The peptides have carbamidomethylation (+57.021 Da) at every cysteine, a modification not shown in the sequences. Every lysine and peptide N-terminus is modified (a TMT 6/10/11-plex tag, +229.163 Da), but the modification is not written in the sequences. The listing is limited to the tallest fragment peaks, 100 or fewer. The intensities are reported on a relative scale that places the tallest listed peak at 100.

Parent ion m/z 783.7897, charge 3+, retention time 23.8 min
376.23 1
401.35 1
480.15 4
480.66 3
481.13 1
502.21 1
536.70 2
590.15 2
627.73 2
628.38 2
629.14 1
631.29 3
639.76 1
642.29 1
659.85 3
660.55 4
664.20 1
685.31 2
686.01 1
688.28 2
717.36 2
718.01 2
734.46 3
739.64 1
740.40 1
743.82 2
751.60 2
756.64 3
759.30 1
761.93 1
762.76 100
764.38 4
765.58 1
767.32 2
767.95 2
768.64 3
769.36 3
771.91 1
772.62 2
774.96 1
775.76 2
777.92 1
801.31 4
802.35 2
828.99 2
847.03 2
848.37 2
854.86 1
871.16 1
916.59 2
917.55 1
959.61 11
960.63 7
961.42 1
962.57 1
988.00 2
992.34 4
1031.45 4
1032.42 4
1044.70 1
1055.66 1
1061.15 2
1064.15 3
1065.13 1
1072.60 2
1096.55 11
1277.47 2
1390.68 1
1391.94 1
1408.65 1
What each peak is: y4 at 959.61; y7^2 +M(ox)VI at 659.85; b5 at 631.29; b7 +GI at 801.31; b9 +DD at 1031.45; b7 iso1 at 802.35; y4 iso1 at 960.63
Best candidate: SGASVGIDDM(ox)VIPEKK
Conf.: 90%
Modifications: oxidation on M10
Monoisotopic mass: 2348.3230 Da
Mass error: +10.3 ppm
Bond coverage: 4 of 15
Source protein: DNA-directed RNA polymerase subunit beta' (rpoC, P0A8T8)
Measured neutral mass: 2348.347 Da
Order not fixed by the main ion series: S1-V5, G6-I7, M10-I12, P13-K16

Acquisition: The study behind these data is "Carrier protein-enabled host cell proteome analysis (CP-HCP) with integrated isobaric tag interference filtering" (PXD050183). The sample was sourced from Escherichia coli. Protease used: trypsin. Instrument used: Orbitrap Fusion. Fragmentation used: CID. Low-resolution MS/MS; allow 0.5 m/z on fragment masses.